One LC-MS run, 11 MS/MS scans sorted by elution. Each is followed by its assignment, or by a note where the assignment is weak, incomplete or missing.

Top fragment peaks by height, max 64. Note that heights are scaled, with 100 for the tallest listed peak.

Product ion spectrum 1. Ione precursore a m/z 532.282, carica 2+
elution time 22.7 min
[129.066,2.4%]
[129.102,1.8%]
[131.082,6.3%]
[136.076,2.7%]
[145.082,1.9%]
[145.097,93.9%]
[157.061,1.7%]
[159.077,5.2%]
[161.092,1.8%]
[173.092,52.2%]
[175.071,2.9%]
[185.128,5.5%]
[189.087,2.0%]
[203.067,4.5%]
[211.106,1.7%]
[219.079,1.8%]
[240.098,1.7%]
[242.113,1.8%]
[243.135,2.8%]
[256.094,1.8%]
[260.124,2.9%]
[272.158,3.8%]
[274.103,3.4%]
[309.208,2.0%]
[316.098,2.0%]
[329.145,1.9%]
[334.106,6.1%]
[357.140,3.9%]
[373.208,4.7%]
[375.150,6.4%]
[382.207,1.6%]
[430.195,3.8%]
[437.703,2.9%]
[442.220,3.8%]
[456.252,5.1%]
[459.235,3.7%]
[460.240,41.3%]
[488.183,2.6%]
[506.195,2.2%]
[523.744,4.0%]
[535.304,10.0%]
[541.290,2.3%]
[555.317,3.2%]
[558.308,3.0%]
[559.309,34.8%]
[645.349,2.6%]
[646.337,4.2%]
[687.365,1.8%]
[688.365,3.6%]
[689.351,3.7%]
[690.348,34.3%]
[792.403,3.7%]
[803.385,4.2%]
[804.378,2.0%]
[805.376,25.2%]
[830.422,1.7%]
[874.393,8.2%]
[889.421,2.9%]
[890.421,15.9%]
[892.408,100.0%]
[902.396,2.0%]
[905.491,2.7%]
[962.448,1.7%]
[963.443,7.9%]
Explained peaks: 309.208 is y3 | 535.304 is y5 | 792.403 is y7 | 905.491 is y8 | 159.077 is b2 | 272.158 is b3 | 645.349 is y6-18 | 646.337 is y6-17 | 131.082 is a2
ID: SALEQPETGK[+4.0251] (doubtful, 25%)

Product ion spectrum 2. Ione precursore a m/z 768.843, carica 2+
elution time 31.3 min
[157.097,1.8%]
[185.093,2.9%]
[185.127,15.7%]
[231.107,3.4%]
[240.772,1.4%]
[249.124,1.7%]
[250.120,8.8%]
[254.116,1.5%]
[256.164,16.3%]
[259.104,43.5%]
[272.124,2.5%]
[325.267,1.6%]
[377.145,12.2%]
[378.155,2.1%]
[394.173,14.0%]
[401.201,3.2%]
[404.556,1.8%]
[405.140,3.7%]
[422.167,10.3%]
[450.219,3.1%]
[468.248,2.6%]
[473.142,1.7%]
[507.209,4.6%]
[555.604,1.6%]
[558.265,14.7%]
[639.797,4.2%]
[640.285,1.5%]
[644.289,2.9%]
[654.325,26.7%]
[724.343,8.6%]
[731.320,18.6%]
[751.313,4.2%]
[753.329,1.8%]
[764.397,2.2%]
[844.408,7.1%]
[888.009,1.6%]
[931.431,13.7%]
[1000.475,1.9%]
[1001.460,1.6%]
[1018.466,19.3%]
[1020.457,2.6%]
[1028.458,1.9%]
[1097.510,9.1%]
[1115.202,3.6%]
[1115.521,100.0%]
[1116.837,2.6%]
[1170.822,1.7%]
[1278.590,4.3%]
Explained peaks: 185.127 is y1 | 401.201 is y3 | 644.289 is y5 | 731.320 is y6 | 844.408 is y7 | 931.431 is y8 | 1018.466 is y9 | 1115.521 is y10 | 558.265 is y10^2 | 1278.590 is y11 | 639.797 is y11^2 | 259.104 is b3 | 422.167 is b4 | 1097.510 is y10-18 | 405.140 is b4-17 | 231.107 is a3 | 394.173 is a4 | 157.097 is internal PS-28 | 185.093 is internal PS | 254.116 is internal PSS-18 | 272.124 is internal PSS
ID: SGNYPSSLSNETDR[+10.0083] (confident, 99%)
PTMs: a heavy SILAC label on R14 | Source protein: LanC-like protein 2 (LANCL2, Q9NS86) | Organism: Homo sapiens

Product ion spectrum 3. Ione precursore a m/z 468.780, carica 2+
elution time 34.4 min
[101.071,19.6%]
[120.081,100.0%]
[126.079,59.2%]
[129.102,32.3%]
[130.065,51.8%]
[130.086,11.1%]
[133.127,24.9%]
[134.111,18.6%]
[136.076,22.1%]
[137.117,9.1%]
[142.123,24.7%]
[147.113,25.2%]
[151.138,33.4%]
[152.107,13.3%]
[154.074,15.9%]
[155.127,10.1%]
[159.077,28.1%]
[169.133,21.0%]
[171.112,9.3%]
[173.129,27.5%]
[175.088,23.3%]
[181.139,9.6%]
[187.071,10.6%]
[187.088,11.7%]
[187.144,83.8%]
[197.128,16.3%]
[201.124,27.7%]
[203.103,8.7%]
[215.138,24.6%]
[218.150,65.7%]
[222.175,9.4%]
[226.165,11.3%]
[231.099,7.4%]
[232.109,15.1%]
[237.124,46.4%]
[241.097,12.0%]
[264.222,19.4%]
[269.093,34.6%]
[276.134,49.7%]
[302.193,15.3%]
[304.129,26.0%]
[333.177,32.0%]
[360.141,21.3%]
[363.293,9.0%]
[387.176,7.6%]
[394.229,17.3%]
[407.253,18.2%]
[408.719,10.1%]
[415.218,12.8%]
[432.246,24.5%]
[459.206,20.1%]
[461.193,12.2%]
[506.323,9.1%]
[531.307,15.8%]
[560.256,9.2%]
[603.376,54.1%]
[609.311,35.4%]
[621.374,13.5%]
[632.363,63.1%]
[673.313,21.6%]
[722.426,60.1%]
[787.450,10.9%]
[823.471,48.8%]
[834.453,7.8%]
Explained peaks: 151.138 is y1 | 264.222 is y2 | 363.293 is y3 | 621.374 is y5 | 722.426 is y6 | 823.471 is y7 | 215.138 is b2 | 133.127 is y1-18 | 134.111 is y1-17 | 603.376 is y5-18 | 197.128 is b2-18 | 187.144 is a2 | 360.141 is internal TEE | 459.206 is internal TEEV
ID: LTTEEVIK[+4.0251] (confident, 99%)
PTMs: a SILAC label on K8 | Source protein: Protein phosphatase 1G (PPM1G, O15355) | Organism: Homo sapiens

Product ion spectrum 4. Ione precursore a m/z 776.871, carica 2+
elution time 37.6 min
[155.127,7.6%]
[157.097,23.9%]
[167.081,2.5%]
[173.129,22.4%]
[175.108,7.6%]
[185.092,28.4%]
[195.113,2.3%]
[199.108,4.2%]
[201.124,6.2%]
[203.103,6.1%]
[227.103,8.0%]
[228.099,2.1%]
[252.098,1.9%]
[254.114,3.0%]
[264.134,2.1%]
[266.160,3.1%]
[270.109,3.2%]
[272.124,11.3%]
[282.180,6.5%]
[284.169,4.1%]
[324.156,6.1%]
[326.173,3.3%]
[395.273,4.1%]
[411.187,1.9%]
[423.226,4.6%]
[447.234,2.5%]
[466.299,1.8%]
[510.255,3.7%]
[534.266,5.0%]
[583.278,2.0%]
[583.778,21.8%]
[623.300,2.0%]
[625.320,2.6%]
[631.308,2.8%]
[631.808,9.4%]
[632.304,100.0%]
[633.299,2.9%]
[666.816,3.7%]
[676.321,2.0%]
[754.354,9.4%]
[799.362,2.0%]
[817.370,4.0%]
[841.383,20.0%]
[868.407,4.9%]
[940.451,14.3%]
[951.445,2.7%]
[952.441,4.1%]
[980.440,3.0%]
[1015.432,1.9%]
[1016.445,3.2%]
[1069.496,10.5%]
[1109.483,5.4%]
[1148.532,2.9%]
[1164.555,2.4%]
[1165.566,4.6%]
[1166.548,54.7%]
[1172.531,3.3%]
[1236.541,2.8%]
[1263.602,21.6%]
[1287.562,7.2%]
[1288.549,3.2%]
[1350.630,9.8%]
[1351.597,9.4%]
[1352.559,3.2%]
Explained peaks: 155.127 is y1 | 284.169 is y2 | 447.234 is y3 | 534.266 is y4 | 754.354 is y6 | 841.383 is y7 | 940.451 is y8 | 1069.496 is y9 | 1166.548 is y10 | 583.778 is y10^2 | 1263.602 is y11 | 632.304 is y11^2 | 1350.630 is y12 | 203.103 is b2 | 266.160 is y2-18 | 1148.532 is y10-18 | 623.300 is y11-18^2 | 666.816 is y12-18^2 | 185.092 is b2-18 | 272.124 is b3-18 | 175.108 is a2 | 195.113 is internal PP | 199.108 is internal PE-28 | 227.103 is internal PE | 324.156 is internal PPE | 326.173 is internal PEV | 411.187 is internal SPPE | 423.226 is internal PPEV | 510.255 is internal PPEVS
ID: TTSPPEVSGYSYEK[+8.0142] (confident, 99%)
PTMs: a heavy SILAC label on K14 | Source protein: Microtubule-associated protein 1B (MAP1B, P46821) | Organism: Homo sapiens

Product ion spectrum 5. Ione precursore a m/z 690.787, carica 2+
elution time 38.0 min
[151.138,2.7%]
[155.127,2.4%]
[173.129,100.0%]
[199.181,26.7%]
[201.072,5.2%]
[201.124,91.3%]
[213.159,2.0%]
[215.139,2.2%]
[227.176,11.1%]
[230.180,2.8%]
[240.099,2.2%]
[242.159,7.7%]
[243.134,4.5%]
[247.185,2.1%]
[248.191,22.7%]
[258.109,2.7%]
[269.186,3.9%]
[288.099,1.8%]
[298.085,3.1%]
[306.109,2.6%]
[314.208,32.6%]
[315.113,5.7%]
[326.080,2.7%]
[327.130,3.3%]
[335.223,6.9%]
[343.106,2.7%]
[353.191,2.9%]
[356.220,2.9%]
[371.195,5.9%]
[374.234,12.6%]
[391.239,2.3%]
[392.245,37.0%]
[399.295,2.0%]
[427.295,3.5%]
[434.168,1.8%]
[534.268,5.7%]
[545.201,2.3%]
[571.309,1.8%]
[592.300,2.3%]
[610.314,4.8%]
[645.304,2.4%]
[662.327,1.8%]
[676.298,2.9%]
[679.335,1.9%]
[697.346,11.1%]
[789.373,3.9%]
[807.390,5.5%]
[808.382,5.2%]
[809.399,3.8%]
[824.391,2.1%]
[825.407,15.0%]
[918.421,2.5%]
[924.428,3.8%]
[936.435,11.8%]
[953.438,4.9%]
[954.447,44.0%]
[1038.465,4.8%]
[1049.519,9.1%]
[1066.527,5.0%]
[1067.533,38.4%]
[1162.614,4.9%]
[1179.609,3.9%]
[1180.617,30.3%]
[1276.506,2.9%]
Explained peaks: 155.127 is y1 | 242.159 is y2 | 534.268 is y4 | 662.327 is y5 | 809.399 is y6 | 924.428 is y7 | 1038.465 is y8 | 343.106 is b2 | 353.191 is y3-18 | 645.304 is y5-17 | 326.080 is b2-17 | 315.113 is a2
ID: NC[+125.0477]NDFQYESK[+8.0142] (fairly confident, 90%)
Source protein: 14-3-3 protein eta (YWHAH, Q04917) | Organism: Homo sapiens

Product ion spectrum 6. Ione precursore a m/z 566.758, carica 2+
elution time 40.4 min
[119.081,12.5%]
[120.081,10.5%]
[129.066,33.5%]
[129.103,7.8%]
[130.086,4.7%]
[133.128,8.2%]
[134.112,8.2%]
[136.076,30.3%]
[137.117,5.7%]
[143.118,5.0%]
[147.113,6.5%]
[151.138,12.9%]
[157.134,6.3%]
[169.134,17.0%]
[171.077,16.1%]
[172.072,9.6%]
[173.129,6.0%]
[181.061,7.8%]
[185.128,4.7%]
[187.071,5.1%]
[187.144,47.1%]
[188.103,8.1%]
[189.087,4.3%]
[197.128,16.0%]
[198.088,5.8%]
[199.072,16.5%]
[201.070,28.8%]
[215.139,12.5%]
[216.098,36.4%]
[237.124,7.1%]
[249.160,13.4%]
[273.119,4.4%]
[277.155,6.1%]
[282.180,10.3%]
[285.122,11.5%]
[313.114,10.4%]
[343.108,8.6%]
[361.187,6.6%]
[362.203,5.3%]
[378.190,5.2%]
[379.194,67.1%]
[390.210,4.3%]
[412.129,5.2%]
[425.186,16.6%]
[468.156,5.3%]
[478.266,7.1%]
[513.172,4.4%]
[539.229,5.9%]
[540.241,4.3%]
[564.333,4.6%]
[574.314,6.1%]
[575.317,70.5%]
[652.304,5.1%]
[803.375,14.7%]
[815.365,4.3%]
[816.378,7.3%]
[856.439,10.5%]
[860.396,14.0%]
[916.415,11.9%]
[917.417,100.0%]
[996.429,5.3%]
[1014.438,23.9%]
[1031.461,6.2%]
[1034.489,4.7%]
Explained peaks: 151.138 is y1 | 379.194 is y2 | 478.266 is y3 | 575.317 is y4 | 803.375 is y5 | 860.396 is y6 | 917.417 is y7 | 1031.461 is y8 | 216.098 is b2 | 273.119 is b3 | 133.128 is y1-18 | 134.112 is y1-17 | 361.187 is y2-18 | 1014.438 is y8-17 | 198.088 is b2-18 | 199.072 is b2-17 | 313.114 is b4-17 | 188.103 is a2 | 169.134 is internal PV-28 | 172.072 is internal NG | 197.128 is internal PV | 343.108 is internal GGC[+125.0477] | 425.186 is internal C[+125.0477]PV
ID: TNGGC[+125.0477]PVC[+125.0477]K[+4.0251] (fairly confident, 90%)
Source protein: CREB-binding protein (CREBBP, Q92793) | Organism: Homo sapiens

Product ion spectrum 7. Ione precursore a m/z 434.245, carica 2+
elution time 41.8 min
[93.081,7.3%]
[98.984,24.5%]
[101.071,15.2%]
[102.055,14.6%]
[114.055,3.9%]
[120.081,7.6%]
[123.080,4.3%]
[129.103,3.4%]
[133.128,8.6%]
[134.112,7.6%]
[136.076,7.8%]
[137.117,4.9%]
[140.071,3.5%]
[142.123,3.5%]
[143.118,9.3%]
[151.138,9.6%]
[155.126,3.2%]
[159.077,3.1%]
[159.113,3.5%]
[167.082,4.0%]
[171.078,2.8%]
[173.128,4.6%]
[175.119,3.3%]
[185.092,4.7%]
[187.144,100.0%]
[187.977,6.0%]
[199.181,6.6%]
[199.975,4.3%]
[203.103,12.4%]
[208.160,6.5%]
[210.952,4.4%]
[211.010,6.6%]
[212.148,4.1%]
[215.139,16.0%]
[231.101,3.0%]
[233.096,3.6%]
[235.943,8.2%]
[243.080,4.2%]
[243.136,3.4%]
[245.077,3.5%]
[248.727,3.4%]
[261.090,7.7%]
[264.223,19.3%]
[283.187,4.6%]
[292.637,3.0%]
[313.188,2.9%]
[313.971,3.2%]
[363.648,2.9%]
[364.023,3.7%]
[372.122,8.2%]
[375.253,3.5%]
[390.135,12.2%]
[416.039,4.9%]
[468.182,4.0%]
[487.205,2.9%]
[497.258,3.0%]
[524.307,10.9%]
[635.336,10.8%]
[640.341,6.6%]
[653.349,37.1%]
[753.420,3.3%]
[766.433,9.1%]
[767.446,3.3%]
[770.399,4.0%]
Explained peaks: 151.138 is y1 | 264.223 is y2 | 524.307 is y4 | 653.349 is y5 | 766.433 is y6 | 215.139 is b2 | 133.128 is y1-18 | 134.112 is y1-17 | 375.253 is y3-18 | 635.336 is y5-18 | 187.144 is a2 | 233.096 is internal EM-28 | 243.080 is internal EM-18 | 243.136 is internal LE | 261.090 is internal EM | 372.122 is internal EME-18 | 390.135 is internal EME | 102.055 is Imm-E
ID: TLEMELK[+4.0251] (confident, 99%)
PTMs: a SILAC label on K7 | Source protein: Centrosomal protein of 290 kDa (CEP290, O15078) | Organism: Homo sapiens

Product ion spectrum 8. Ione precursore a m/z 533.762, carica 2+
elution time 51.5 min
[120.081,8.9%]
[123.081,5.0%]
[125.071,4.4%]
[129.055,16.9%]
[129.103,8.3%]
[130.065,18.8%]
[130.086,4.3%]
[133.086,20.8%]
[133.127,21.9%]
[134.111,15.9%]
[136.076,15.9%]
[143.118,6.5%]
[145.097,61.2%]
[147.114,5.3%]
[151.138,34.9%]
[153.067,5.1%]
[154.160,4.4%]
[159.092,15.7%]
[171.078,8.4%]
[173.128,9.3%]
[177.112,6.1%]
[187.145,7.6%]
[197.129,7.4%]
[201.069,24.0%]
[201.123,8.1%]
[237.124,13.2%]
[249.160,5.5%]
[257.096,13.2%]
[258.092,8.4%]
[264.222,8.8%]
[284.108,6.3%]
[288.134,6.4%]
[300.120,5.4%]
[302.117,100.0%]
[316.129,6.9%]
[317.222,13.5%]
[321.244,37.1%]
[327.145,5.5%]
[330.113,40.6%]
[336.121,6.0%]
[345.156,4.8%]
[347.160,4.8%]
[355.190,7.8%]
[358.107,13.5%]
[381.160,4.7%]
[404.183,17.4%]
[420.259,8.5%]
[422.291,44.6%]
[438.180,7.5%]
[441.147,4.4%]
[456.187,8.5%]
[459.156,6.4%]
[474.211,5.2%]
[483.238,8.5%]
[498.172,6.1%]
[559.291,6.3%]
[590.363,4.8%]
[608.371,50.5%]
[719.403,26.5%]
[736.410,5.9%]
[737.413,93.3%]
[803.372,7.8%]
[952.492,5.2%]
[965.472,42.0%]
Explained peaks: 151.138 is y1 | 264.222 is y2 | 321.244 is y3 | 422.291 is y4 | 608.371 is y5 | 737.413 is y6 | 965.472 is y7 | 483.238 is y7^2 | 330.113 is b2 | 459.156 is b3 | 133.127 is y1-18 | 134.111 is y1-17 | 590.363 is y5-18 | 719.403 is y6-18 | 441.147 is b3-18 | 302.117 is a2 | 288.134 is internal WT | 316.129 is internal EW | 327.145 is internal WTG-18 | 345.156 is internal WTG | 358.107 is internal C[+125.0477]E | 159.092 is Imm-W
ID: TC[+125.0477]EWTGLK[+4.0251] (fairly confident, 90%)
Source protein: WD repeat-containing protein 82 (WDR82, Q6UXN9) | Organism: Homo sapiens

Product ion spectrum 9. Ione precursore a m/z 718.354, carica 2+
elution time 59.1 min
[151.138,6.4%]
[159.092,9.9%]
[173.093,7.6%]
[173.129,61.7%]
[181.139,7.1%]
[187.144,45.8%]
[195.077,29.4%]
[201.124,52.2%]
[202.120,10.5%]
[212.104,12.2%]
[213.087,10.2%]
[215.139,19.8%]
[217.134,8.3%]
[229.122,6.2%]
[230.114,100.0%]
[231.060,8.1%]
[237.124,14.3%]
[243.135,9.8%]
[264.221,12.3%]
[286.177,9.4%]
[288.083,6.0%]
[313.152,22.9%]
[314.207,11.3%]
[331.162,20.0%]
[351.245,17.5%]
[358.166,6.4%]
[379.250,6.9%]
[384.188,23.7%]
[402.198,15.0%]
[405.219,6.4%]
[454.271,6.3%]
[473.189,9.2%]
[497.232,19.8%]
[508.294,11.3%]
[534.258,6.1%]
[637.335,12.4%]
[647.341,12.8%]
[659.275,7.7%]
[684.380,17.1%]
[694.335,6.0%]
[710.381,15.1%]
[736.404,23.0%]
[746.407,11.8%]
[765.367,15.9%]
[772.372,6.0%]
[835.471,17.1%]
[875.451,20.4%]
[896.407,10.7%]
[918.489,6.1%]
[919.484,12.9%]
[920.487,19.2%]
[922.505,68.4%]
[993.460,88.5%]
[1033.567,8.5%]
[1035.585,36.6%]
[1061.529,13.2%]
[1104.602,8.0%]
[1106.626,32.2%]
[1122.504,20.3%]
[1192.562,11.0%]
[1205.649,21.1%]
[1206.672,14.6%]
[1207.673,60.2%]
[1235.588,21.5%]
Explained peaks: 181.139 is y1 | 351.245 is y3 | 694.335 is y5 | 765.367 is y6 | 896.407 is y7 | 993.460 is y8 | 497.232 is y8^2 | 1122.504 is y9 | 1235.588 is y10 | 201.124 is b2 | 314.207 is b3 | 173.129 is a2
ID: TVIEPMAC[+125.0477]DGLR[+6.0201] (fairly confident, 90%)
Source protein: Plasma membrane calcium-transporting ATPase 4 (ATP2B4, P23634) | Organism: Homo sapiens

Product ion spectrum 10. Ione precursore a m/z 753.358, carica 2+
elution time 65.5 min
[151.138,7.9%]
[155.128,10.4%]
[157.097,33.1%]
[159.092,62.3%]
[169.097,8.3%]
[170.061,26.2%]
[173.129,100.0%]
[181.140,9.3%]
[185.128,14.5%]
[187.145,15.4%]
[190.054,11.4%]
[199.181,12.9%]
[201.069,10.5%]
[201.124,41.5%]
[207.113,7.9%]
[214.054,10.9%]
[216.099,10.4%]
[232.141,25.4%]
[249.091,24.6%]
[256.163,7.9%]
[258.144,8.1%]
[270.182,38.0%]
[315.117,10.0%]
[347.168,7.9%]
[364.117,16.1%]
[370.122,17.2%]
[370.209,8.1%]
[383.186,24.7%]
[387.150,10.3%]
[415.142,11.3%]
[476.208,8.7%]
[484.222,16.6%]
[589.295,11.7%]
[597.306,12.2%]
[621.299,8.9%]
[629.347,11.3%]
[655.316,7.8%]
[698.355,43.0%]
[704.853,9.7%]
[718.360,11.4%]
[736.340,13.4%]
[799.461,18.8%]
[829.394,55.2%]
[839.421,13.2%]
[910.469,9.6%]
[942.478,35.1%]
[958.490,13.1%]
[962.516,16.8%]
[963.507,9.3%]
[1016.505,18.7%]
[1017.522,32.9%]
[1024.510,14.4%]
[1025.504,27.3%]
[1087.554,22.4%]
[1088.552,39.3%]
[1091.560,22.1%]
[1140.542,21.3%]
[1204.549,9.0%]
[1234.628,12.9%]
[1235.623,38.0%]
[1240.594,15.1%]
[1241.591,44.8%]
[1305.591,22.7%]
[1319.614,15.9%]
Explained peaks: 185.128 is y1 | 256.163 is y2 | 484.222 is y3 | 597.306 is y4 | 698.355 is y5 | 829.394 is y6 | 942.478 is y7 | 1204.549 is y9 | 1305.591 is y10 | 201.124 is b2 | 1140.542 is y9-64 | 1241.591 is y10-64 | 958.490 is b9-64 | 173.129 is a2 | 364.117 is internal TDM[+15.9949]
ID: TVTDM[+15.9949]LMTIC[+125.0477]AR[+10.0083] (fairly confident, 90%)
Source protein: Talin-1 (TLN1, Q9Y490) | Organism: Homo sapiens

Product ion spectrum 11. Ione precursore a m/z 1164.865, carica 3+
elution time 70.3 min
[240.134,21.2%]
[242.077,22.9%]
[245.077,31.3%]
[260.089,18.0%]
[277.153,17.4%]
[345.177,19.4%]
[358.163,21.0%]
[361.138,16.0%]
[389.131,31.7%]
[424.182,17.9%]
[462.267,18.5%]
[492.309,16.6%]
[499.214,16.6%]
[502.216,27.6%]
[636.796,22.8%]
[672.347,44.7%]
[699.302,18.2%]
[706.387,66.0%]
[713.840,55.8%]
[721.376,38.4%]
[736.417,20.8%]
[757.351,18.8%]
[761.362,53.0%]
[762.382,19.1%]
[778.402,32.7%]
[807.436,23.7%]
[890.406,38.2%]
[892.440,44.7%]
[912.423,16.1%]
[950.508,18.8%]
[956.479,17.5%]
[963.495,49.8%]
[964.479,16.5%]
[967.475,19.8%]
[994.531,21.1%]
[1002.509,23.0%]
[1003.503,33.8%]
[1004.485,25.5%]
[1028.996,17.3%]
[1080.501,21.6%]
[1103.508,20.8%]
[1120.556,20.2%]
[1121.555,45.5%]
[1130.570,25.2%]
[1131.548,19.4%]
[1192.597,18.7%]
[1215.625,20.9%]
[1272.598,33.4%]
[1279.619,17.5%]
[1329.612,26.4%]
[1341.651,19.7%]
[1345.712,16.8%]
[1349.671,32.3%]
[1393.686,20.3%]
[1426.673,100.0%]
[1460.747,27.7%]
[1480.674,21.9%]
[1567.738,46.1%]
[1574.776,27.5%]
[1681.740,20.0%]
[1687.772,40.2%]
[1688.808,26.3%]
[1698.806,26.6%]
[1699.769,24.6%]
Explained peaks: 761.362 is y5 | 890.406 is y6 | 1003.503 is y7 | 1272.598 is y10 | 636.796 is y10^2 | 1329.612 is y11 | 1426.673 is y12 | 713.840 is y12^2 | 757.351 is y13^2 | 1687.772 is y15 | 345.177 is b4 | 240.134 is b3-18 | 499.214 is b6-18 | 242.077 is internal SGD-18 | 260.089 is internal SGD | 358.163 is internal DIE | 424.182 is internal PGPGD
ID: GSLSGDYLYIFDGSDGGVSSSPGPGDIEGSC[+125.0477]KK[+114.0429] at M+2 (leaning, 80%); else GSLSGDYLYIFDGSDGGVSSSPGPGDIEGSC[+125.0477]K[+114.0429]K at M+2 (doubtful, 5%)
Source protein: Phosphatidylinositol 4-phosphate 3-kinase C2 domain-containing subunit beta (PIK3C2B, O00750) | Organism: Homo sapiens

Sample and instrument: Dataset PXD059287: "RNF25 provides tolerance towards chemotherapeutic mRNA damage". Source organism: Homo sapiens. Sample details: strain: HAP1; material: cells; dose: 5 µM; time: 4 hours; extract: diGly (ubiquitin remnant) peptide enrichment. Proteolysis: trypsin. Fragmentation by HCD; spectra measured on Q Exactive Plus.